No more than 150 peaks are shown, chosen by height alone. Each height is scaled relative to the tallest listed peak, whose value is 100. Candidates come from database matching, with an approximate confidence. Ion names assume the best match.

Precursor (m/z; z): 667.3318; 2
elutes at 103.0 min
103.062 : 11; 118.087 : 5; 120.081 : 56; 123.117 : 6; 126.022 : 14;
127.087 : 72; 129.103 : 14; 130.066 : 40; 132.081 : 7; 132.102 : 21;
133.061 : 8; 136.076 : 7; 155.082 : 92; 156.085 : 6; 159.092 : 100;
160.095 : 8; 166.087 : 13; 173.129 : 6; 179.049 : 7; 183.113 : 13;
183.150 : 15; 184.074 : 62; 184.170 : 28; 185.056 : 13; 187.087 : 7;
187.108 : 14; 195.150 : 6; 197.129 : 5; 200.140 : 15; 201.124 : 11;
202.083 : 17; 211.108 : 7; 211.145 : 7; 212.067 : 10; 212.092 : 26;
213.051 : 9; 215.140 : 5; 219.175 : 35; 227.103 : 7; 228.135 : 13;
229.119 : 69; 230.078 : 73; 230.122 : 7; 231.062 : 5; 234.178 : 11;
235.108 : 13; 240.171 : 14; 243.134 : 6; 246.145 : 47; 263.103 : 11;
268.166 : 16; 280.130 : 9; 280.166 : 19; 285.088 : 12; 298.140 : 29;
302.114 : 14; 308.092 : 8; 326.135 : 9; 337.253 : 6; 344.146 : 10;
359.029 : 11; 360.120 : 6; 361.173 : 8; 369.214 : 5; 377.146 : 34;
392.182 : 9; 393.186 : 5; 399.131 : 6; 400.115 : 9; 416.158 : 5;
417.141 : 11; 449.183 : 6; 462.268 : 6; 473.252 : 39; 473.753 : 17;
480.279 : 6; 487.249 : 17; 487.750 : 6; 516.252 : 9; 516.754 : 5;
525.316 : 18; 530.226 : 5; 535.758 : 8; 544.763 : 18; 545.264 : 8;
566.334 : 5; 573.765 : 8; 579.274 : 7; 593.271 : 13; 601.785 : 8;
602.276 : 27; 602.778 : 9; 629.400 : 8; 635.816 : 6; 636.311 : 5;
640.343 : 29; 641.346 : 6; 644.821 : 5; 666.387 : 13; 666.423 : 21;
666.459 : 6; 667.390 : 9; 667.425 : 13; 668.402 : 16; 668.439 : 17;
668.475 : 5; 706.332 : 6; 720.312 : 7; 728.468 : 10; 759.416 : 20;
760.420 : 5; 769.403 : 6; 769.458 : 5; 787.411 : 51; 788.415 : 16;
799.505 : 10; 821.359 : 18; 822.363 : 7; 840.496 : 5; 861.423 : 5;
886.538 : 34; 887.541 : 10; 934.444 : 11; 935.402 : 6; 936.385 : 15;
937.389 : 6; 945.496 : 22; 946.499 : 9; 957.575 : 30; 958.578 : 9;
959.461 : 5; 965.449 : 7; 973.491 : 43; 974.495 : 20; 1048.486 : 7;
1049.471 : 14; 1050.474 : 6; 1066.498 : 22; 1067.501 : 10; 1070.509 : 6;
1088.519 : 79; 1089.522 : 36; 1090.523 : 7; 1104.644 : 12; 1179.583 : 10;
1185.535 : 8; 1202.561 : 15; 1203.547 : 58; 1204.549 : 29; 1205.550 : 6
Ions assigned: immonium F 120.081; a2+ 127.087; y1+ 132.102; b2+ 155.082; b2+ iso1 156.085; immonium W 159.092; immonium W iso1 160.095; internal PL-CO 183.150; internal LT-H2O 197.129; internal PL 211.145; internal LT 215.140; y2-H2O+ 228.135; y2-NH3+ 229.119; y2-NH3+ iso1 230.122; internal DF-CO 235.108; a3+ 240.171; y2+ 246.145; internal DF 263.103; b3+ 268.166; internal WD 302.114; y3-NH3+ 344.146; y3+ 361.173; b4+ 369.214; internal WDN 416.158; internal DFW 449.183; b8++ 487.249; b8++ iso1 487.750; b5+ 525.316; y4-NH3+ 530.226; b9-H2O++ 535.758; b9++ 544.763; b9++ iso1 545.264; b10-NH3++ 593.271; b10++ 601.785; b6+ 640.343; b6+ iso1 641.346; a7+ 759.416; a7+ iso1 760.420; b7-H2O+ 769.403; b7+ 787.411; b7+ iso1 788.415; a8+ 945.496; a8+ iso1 946.499; y7+ 965.449; b8+ 973.491; b8+ iso1 974.495; y8-H2O+ 1048.486; y8-NH3+ 1049.471; y8-NH3+ iso1 1050.474; y8+ 1066.498; y8+ iso1 1067.501; b9-H2O+ 1070.509; b9+ 1088.519; b9+ iso1 1089.522; b9+ iso2 1090.523; y9+ 1179.583; b10-NH3+ 1185.535; b10+ 1202.561
Best candidate: GPLTRDFWDNL
Estimated confidence: 0.99
Modified residues: none | Calculated mass: 1332.6463 Da | Precursor mass error: +2.1 ppm | Intensity explained: 48% | Backbone bonds with an ion: 9 of 10 | Source protein: Apolipoprotein A-I (Apoa1, Q00623) | Organism: Mus musculus | Residues the ladder does not order: G1-P2
Further peaks fit a co-eluting peptide: NDFASAVRILEV, charge 2, m/z 667.36; its peaks: y1+ 118.087; b2+ 230.078; b3+ 377.146; y5+ 629.400; y6+ 728.468; y7+ 799.505; b8+ 861.423; y8+ 886.538; y9+ 957.575; y10+ 1104.644

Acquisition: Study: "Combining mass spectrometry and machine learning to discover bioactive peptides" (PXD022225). Material from Mus musculus was analysed. Keep in mind that nobody digested this sample with a protease before measuring it. Fragmentation = HCD.